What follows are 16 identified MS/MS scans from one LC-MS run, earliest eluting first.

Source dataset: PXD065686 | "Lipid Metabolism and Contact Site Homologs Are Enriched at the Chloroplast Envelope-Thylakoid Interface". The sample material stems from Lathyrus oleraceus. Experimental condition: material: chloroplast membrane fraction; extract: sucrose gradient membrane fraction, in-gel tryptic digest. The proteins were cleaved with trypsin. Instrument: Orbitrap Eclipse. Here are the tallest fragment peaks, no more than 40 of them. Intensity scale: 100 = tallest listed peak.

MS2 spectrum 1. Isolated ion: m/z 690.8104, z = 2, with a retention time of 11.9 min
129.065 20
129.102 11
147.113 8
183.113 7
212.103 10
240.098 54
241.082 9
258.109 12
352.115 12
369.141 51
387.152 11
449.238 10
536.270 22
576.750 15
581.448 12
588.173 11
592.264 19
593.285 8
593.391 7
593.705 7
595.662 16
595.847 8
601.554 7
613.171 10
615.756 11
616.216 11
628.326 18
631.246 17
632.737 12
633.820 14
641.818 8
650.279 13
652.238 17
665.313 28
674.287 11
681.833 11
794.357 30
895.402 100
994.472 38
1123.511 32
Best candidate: EQEVTEESNTSK
Confidence: 0.99
Formula: C54H89N15O27 | Bonds covered: 8 of 11 | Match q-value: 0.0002 | Residues the ladder does not order: E1-Q2, N9-S11
Identified fragments: 129.102 -> y(1)-H2O, 147.113 -> y(1), 240.098 -> b(2)-H2O, 241.082 -> b(2)-NH3, 258.109 -> b(2), 369.141 -> b(3)-H2O, 387.152 -> b(3), 449.238 -> y(4), 536.270 -> y(5), 665.313 -> y(6), 794.357 -> y(7), 895.402 -> y(8), 994.472 -> y(9), 1123.511 -> y(10)

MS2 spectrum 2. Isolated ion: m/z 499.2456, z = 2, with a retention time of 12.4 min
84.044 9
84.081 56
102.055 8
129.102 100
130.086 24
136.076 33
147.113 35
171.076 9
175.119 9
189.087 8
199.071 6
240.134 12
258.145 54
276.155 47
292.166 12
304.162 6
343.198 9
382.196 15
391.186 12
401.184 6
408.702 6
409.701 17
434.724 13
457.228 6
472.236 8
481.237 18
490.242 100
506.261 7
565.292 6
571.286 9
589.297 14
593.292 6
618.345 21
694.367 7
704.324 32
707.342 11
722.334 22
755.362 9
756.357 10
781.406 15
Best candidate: ESYKVDEK
Confidence: 0.99
Formula: C43H68N10O17 | Bonds covered: 6 of 7 | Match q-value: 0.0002 | Residues the ladder does not order: K4-V5
Identified fragments: 84.044 -> imm(E-H2O), 84.081 -> imm(K-NH3), 102.055 -> a(1), 129.102 -> y(1)-H2O, 130.086 -> y(1)-NH3, 136.076 -> imm(Y), 147.113 -> y(1), 189.087 -> a(2), 199.071 -> b(2)-H2O, 258.145 -> y(2)-H2O, 276.155 -> y(2), 292.166 -> YK internal, 343.198 -> KVD internal, 391.186 -> y(3), 434.724 -> y(7)^2+, 472.236 -> y(4)-H2O, 506.261 -> YKVD internal, 589.297 -> b(5)-H2O, 618.345 -> y(5), 704.324 -> b(6)-H2O, 722.334 -> b(6), 781.406 -> y(6)

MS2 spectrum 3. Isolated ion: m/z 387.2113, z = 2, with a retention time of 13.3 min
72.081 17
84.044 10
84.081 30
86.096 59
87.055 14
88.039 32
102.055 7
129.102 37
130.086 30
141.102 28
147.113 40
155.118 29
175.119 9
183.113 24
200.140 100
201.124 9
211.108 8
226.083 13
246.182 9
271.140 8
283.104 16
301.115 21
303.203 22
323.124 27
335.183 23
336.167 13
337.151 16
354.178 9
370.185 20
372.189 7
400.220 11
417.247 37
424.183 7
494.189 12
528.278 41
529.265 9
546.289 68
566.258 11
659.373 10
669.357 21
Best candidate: NIENGVK
Confidence: 0.99
Formula: C32H56N10O12 | Bonds covered: 6 of 6 | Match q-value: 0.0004 | Residues the ladder does not order: none
Identified fragments: 72.081 -> imm(V), 84.044 -> imm(E-H2O), 84.081 -> imm(K-NH3), 86.096 -> imm(L/I), 87.055 -> a(1), 102.055 -> imm(E), 129.102 -> y(1)-H2O, 130.086 -> y(1)-NH3, 147.113 -> y(1), 200.140 -> a(2), 211.108 -> b(2)-NH3, 246.182 -> y(2), 271.140 -> NGV internal, 283.104 -> ENG-H2O internal, 301.115 -> ENG internal, 303.203 -> y(3), 400.220 -> y(4)-NH3, 417.247 -> y(4), 528.278 -> y(5)-H2O, 529.265 -> y(5)-NH3, 546.289 -> y(5), 659.373 -> y(6)

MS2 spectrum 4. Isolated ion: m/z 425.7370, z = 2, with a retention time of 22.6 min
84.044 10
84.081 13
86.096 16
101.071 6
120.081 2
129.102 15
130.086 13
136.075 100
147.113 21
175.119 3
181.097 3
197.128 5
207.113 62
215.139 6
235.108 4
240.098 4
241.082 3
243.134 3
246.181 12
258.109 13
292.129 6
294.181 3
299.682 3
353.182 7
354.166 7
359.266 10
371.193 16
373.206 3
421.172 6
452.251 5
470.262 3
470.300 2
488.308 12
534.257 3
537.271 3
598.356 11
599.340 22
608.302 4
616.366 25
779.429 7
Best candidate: AYQELVK
Confidence: 0.99
Formula: C39H63N9O12 | Bonds covered: 6 of 6 | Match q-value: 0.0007 | Residues the ladder does not order: none
Identified fragments: 84.044 -> imm(E-H2O), 84.081 -> imm(K-NH3), 86.096 -> imm(L/I), 101.071 -> imm(Q), 129.102 -> y(1)-H2O, 130.086 -> y(1)-NH3, 136.075 -> imm(Y), 147.113 -> y(1), 207.113 -> a(2), 215.139 -> EL-CO internal, 235.108 -> b(2), 240.098 -> QE-H2O internal, 243.134 -> EL internal, 246.181 -> y(2), 258.109 -> QE internal, 292.129 -> YQ internal, 299.682 -> y(5)-H2O^2+, 353.182 -> QEL-H2O internal, 359.266 -> y(3), 371.193 -> QEL internal, 421.172 -> YQE internal, 470.262 -> QELV internal, 470.300 -> y(4)-H2O, 488.308 -> y(4), 534.257 -> YQEL internal, 598.356 -> y(5)-H2O, 599.340 -> y(5)-NH3, 616.366 -> y(5), 779.429 -> y(6)

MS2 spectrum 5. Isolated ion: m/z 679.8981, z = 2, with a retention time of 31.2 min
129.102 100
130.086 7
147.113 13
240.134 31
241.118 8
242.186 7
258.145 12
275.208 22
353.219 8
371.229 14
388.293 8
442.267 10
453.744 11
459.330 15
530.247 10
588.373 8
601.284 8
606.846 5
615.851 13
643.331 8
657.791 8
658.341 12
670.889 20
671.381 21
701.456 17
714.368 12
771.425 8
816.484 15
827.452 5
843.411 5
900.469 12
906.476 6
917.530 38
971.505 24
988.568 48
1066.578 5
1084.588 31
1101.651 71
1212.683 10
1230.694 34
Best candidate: KELATDIEALKK
Confidence: 0.99
Formula: C60H107N15O20 | Bonds covered: 11 of 11 | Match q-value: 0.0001 | Residues the ladder does not order: none
Identified fragments: 129.102 -> y(1)-H2O, 130.086 -> y(1)-NH3, 147.113 -> y(1), 240.134 -> b(2)-H2O, 241.118 -> b(2)-NH3, 242.186 -> LK internal, 258.145 -> b(2), 275.208 -> y(2), 353.219 -> b(3)-H2O, 371.229 -> b(3), 388.293 -> y(3), 442.267 -> b(4), 459.330 -> y(4), 588.373 -> y(5), 606.846 -> b(11)^2+, 615.851 -> y(11)^2+, 658.341 -> b(6), 670.889 -> precursor-H2O^2+, 671.381 -> precursor-NH3^2+, 701.456 -> y(6), 771.425 -> b(7), 816.484 -> y(7), 900.469 -> b(8), 917.530 -> y(8), 971.505 -> b(9), 988.568 -> y(9), 1066.578 -> b(10)-H2O, 1084.588 -> b(10), 1101.651 -> y(10), 1212.683 -> b(11), 1230.694 -> y(11)

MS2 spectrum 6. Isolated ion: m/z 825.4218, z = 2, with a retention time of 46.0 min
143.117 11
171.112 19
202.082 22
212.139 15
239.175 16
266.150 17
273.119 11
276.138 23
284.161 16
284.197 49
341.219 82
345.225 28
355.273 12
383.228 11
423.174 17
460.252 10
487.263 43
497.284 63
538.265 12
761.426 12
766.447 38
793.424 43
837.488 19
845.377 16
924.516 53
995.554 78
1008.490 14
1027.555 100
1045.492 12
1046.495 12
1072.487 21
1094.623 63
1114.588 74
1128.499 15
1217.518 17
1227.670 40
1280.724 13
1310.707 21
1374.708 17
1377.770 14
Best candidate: M[+15.9949]KM[+15.9949]ISPSNVAVDIGR
Confidence: 0.90
Formula: C68H120N20O23S2 | Bonds covered: 6 of 14 | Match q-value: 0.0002 | Residues the ladder does not order: M1-K2, P6-V11, I13-R15
Identified fragments: 212.139 -> b(2)-CH4SO, 276.138 -> b(2), 345.225 -> y(3), 423.174 -> b(3), 460.252 -> y(4), 793.424 -> precursor-CH4SO^2+, 1027.555 -> y(10), 1114.588 -> y(11), 1227.670 -> y(12), 1310.707 -> y(13)-CH4SO, 1374.708 -> y(13)
Probably mixed in: SNAPSVVASAPVASAPPK (2+), giving 202.082 -> b(2), 273.119 -> b(3), 341.219 -> y(3), 766.447 -> y(8), 837.488 -> y(9), 924.516 -> y(10), 995.554 -> y(11), 1094.623 -> y(12), 1280.724 -> y(14), 1377.770 -> y(15)

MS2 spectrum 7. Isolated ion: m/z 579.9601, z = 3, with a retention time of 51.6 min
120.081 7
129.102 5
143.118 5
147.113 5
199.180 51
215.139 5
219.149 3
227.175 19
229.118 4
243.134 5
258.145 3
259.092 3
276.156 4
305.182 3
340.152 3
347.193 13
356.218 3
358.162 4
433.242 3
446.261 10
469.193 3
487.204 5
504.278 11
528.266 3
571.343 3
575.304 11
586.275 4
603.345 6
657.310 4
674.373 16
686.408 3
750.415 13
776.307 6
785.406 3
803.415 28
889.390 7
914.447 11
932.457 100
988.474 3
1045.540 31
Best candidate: TDSKDDNLVFVAGATGK
Confidence: 0.90
Formula: C74H120N20O28 | Bonds covered: 8 of 16 | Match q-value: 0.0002 | Residues the ladder does not order: T1-N7, G13-A14, T15-G16
Identified fragments: 120.081 -> imm(F), 129.102 -> y(1)-H2O, 147.113 -> y(1), 305.182 -> y(3), 433.242 -> y(5), 504.278 -> y(6), 603.345 -> y(7), 750.415 -> y(8), 776.307 -> b(7), 889.390 -> b(8)
Probably mixed in: ILEEVEVAEK (2+), giving 227.175 -> b(2), 276.156 -> y(2), 347.193 -> y(3), 356.218 -> b(3), 446.261 -> y(4), 575.304 -> y(5), 674.373 -> y(6), 803.415 -> y(7), 932.457 -> y(8), 1045.540 -> y(9)

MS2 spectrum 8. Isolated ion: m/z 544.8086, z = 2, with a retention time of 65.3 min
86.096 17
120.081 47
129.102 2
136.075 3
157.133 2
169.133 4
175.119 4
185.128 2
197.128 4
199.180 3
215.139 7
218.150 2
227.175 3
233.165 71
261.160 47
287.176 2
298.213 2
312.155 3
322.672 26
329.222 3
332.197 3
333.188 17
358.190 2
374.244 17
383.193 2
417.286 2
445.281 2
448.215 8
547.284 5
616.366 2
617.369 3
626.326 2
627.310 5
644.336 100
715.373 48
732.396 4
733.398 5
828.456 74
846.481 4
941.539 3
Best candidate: FLLAPVDASR
Confidence: 0.99
Formula: C50H81N13O14 | Bonds covered: 8 of 9 | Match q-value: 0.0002 | Residues the ladder does not order: A8-S9
Identified fragments: 86.096 -> imm(L/I), 120.081 -> imm(F), 157.133 -> LA-CO internal, 169.133 -> PV-CO internal, 175.119 -> y(1), 185.128 -> LA internal, 197.128 -> PV internal, 199.180 -> LL-CO internal, 227.175 -> LL internal, 233.165 -> a(2), 261.160 -> b(2), 298.213 -> LLA internal, 312.155 -> PVD internal, 322.672 -> y(6)^2+, 333.188 -> y(3), 358.190 -> y(7)^2+, 374.244 -> b(3), 383.193 -> APVD internal, 417.286 -> a(4), 445.281 -> b(4), 448.215 -> y(4), 547.284 -> y(5), 626.326 -> y(6)-H2O, 627.310 -> y(6)-NH3, 644.336 -> y(6), 715.373 -> y(7), 828.456 -> y(8), 941.539 -> y(9)

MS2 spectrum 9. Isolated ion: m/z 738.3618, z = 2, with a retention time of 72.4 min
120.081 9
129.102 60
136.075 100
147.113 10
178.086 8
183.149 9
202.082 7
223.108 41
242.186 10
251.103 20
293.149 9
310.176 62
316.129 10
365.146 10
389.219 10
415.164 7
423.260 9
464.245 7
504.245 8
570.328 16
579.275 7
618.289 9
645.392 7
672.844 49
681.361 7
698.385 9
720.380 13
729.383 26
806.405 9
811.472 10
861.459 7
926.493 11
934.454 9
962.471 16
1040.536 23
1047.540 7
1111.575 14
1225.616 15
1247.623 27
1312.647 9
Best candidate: YSNANDLQFIKY
Confidence: 0.99
Formula: C68H98N16O21 | Bonds covered: 10 of 11 | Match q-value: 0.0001 | Residues the ladder does not order: K11-Y12
Identified fragments: 120.081 -> imm(F), 136.075 -> imm(Y), 202.082 -> SN internal, 223.108 -> a(2), 242.186 -> IK internal, 251.103 -> b(2), 293.149 -> y(2)-NH3, 310.176 -> y(2), 365.146 -> b(3), 389.219 -> LQF internal, 423.260 -> y(3), 504.245 -> DLQF internal, 570.328 -> y(4), 681.361 -> y(5)-NH3, 698.385 -> y(5), 811.472 -> y(6), 926.493 -> y(7), 1040.536 -> y(8), 1111.575 -> y(9), 1225.616 -> y(10), 1312.647 -> y(11)

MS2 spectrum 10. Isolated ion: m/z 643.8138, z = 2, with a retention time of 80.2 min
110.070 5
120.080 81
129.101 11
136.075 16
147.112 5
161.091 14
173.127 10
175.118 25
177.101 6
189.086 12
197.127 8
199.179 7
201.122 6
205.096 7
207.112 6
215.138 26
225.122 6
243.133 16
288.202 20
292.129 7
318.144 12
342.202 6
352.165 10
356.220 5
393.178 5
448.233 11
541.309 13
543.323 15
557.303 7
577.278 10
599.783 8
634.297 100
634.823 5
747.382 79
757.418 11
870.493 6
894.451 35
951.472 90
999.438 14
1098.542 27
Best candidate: TSFGFLGEC[+57.0215]LR
Confidence: 0.99
Formula: C57H87N15O17S | Bonds covered: 9 of 10 | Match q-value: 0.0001 | Residues the ladder does not order: T1-S2
Identified fragments: 120.080 -> imm(F), 161.091 -> a(2), 175.118 -> y(1), 177.101 -> FG-CO internal, 189.086 -> b(2), 205.096 -> FG internal, 288.202 -> y(2), 292.129 -> SFG internal, 318.144 -> b(3)-H2O, 352.165 -> FGF internal, 393.178 -> b(4), 448.233 -> y(3), 577.278 -> y(4), 634.297 -> y(5), 747.382 -> y(6), 894.451 -> y(7), 951.472 -> y(8), 1098.542 -> y(9)

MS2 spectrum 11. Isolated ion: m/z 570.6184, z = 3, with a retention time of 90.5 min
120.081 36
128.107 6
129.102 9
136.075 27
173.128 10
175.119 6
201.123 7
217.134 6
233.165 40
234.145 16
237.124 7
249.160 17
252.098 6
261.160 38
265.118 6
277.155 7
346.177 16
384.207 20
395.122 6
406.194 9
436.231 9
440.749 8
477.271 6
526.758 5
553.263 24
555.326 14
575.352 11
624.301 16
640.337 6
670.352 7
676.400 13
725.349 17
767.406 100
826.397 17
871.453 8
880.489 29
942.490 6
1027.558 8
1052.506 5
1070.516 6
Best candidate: VTYIYPFTTAFGDSK
Confidence: 0.99
Formula: C82H116N16O24 | Bonds covered: 9 of 14 | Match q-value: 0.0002 | Residues the ladder does not order: V1-T2, Y3-I4, P6-F7, G12-D13, S14-K15
Identified fragments: 120.081 -> imm(F), 129.102 -> y(1)-H2O, 136.075 -> imm(Y), 173.128 -> a(2), 201.123 -> b(2), 234.145 -> y(2), 346.177 -> b(3)-H2O, 406.194 -> y(4), 477.271 -> b(4), 526.758 -> y(10)-H2O^2+, 553.263 -> y(5), 624.301 -> y(6), 640.337 -> b(5), 725.349 -> y(7), 826.397 -> y(8), 1052.506 -> y(10)-H2O, 1070.516 -> y(10)

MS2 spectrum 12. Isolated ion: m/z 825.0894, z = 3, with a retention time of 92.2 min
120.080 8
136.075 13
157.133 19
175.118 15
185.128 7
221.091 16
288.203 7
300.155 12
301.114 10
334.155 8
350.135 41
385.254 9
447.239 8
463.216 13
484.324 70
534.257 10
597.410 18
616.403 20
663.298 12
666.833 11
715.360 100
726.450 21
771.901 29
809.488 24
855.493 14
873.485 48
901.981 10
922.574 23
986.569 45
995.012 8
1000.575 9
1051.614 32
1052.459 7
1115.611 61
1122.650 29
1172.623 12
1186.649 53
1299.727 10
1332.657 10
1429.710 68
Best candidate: AINGEWFLLPC[+57.0215]GDETGLSKPIR
Confidence: 0.99
Formula: C111H173N29O33S | Bonds covered: 12 of 21 | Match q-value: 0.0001 | Residues the ladder does not order: A1-I2, N3-E5, F7-L8, E14-K19
Identified fragments: 120.080 -> imm(F), 157.133 -> a(2), 175.118 -> y(1), 185.128 -> b(2), 288.203 -> y(2), 301.114 -> NGE internal, 334.155 -> WF internal, 385.254 -> y(3), 447.239 -> WFL internal, 666.833 -> y(12)^2+, 715.360 -> y(13)^2+, 771.901 -> y(14)^2+, 901.981 -> y(16)^2+, 995.012 -> y(17)^2+, 1000.575 -> y(9), 1115.611 -> y(10), 1172.623 -> y(11), 1332.657 -> y(12), 1429.710 -> y(13)
Probably mixed in: YGELAEIM[+15.9949]EIPVLR (2+), giving 221.091 -> b(2), 350.135 -> b(3), 463.216 -> b(4), 484.324 -> y(4), 534.257 -> b(5), 597.410 -> y(5), 663.298 -> b(6), 726.450 -> y(6), 873.485 -> y(7), 986.569 -> y(8), 1052.459 -> b(9), 1186.649 -> y(10), 1299.727 -> y(11)

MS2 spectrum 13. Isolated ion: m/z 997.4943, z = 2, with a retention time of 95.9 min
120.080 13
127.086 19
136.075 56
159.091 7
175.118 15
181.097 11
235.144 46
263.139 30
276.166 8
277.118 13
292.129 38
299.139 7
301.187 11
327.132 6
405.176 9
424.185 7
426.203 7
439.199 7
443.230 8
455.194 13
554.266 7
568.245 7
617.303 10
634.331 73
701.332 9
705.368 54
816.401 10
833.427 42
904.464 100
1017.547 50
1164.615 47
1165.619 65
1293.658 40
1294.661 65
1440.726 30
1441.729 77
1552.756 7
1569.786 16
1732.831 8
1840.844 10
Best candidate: VYYQFEFIAQAPNFTR
Confidence: 0.99
Formula: C96H132N22O25 | Bonds covered: 12 of 15 | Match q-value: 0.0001 | Residues the ladder does not order: V1-Y2, P12-F14
Identified fragments: 120.080 -> imm(F), 136.075 -> imm(Y), 175.118 -> y(1), 235.144 -> a(2), 263.139 -> b(2), 276.166 -> y(2), 277.118 -> FE internal, 292.129 -> YQ internal, 299.139 -> YY-CO internal, 327.132 -> YY internal, 405.176 -> QFE internal, 424.185 -> FEF internal, 426.203 -> b(3), 439.199 -> YQF internal, 455.194 -> YYQ internal, 554.266 -> b(4), 617.303 -> y(5)-NH3, 634.331 -> y(5), 701.332 -> b(5), 705.368 -> y(6), 816.401 -> y(7)-NH3, 833.427 -> y(7), 904.464 -> y(8), 1017.547 -> y(9), 1164.615 -> y(10), 1165.619 -> y(10) isotope, 1293.658 -> y(11), 1440.726 -> y(12)

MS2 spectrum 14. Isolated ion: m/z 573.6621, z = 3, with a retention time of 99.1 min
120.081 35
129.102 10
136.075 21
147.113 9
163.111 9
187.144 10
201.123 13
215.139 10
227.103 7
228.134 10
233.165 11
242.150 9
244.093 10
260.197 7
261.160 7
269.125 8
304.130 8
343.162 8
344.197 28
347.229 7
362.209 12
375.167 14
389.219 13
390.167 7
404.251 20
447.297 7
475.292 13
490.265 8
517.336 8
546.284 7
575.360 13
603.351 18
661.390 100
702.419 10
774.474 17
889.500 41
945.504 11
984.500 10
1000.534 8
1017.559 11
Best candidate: ITFLQVQDISGLGSLK
Confidence: 0.99
Formula: C78H131N19O24 | Bonds covered: 13 of 15 | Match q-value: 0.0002 | Residues the ladder does not order: I1-T2, S10-G11
Identified fragments: 120.081 -> imm(F), 129.102 -> y(1)-H2O, 147.113 -> y(1), 187.144 -> a(2), 201.123 -> IS internal, 215.139 -> b(2), 228.134 -> QV internal, 233.165 -> FL-CO internal, 242.150 -> LQ internal, 244.093 -> QD internal, 260.197 -> y(2), 261.160 -> FL internal, 343.162 -> VQD internal, 344.197 -> b(3)-H2O, 347.229 -> y(3), 362.209 -> b(3), 389.219 -> FLQ internal, 404.251 -> y(4), 447.297 -> a(4), 475.292 -> b(4), 490.265 -> TFLQ internal, 517.336 -> y(5), 575.360 -> a(5), 603.351 -> b(5), 661.390 -> y(7), 702.419 -> b(6), 774.474 -> y(8), 889.500 -> y(9), 945.504 -> b(8), 1000.534 -> y(10)-NH3, 1017.559 -> y(10)

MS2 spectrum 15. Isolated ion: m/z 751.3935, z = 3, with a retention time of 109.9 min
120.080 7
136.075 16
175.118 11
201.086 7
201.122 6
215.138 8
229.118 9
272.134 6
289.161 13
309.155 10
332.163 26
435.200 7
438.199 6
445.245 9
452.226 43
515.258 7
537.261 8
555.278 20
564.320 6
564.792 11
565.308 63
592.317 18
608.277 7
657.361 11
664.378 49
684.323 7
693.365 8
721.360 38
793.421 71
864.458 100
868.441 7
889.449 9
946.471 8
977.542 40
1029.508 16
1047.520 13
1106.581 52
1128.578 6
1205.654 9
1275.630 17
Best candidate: LAM[+15.9949]LFEPAGTVEIAEVIYNR
Confidence: 0.99
Formula: C102H162N24O31S | Bonds covered: 16 of 19 | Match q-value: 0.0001 | Residues the ladder does not order: L1-M3, P7-A8
Identified fragments: 120.080 -> imm(F), 136.075 -> imm(Y), 175.118 -> y(1), 201.086 -> AE internal, 201.122 -> TV internal, 229.118 -> VE internal, 272.134 -> y(2)-NH3, 289.161 -> y(2), 332.163 -> b(3), 435.200 -> y(3)-NH3, 445.245 -> b(4), 452.226 -> y(3), 555.278 -> PAGTVE internal, 564.320 -> a(5), 565.308 -> y(4), 592.317 -> b(5), 657.361 -> b(6)-CH4SO, 664.378 -> y(5), 693.365 -> a(6), 721.360 -> b(6), 793.421 -> y(6), 864.458 -> y(7), 889.449 -> b(8), 946.471 -> b(9), 977.542 -> y(8), 1029.508 -> b(10)-H2O, 1047.520 -> b(10), 1106.581 -> y(9), 1128.578 -> b(11)-H2O, 1205.654 -> y(10), 1275.630 -> b(12)

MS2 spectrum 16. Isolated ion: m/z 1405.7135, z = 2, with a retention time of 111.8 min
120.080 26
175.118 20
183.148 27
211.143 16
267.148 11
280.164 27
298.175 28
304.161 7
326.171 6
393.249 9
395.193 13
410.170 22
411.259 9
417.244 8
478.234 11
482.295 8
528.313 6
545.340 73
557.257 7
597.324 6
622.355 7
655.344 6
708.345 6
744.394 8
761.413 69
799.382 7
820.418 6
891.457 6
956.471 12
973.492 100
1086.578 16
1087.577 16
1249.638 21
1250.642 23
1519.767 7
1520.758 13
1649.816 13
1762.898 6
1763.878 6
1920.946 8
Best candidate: FFDPLSLAGTIENGVYIPDTDKLER
Confidence: 0.99
Formula: C128H196N30O41 | Bonds covered: 12 of 24 | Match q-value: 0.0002 | Residues the ladder does not order: F1-D3, P4-L7, G9-E12, N13-V15, P18-D19, T20-D21
Identified fragments: 120.080 -> imm(F), 175.118 -> y(1), 183.148 -> PL-CO internal, 211.143 -> PL internal, 267.148 -> a(2), 280.164 -> PLS-H2O internal, 298.175 -> PLS internal, 304.161 -> y(2), 326.171 -> DPL internal, 410.170 -> b(3), 411.259 -> PLSL internal, 417.244 -> y(3), 482.295 -> PLSLA internal, 528.313 -> y(4)-NH3, 545.340 -> y(4), 557.257 -> PDTDK internal, 761.413 -> y(6), 820.418 -> b(7), 891.457 -> b(8), 956.471 -> y(8)-NH3, 973.492 -> y(8), 1086.578 -> y(9), 1087.577 -> y(9) isotope, 1249.638 -> y(10), 1250.642 -> y(10) isotope, 1519.767 -> y(13), 1520.758 -> y(13) isotope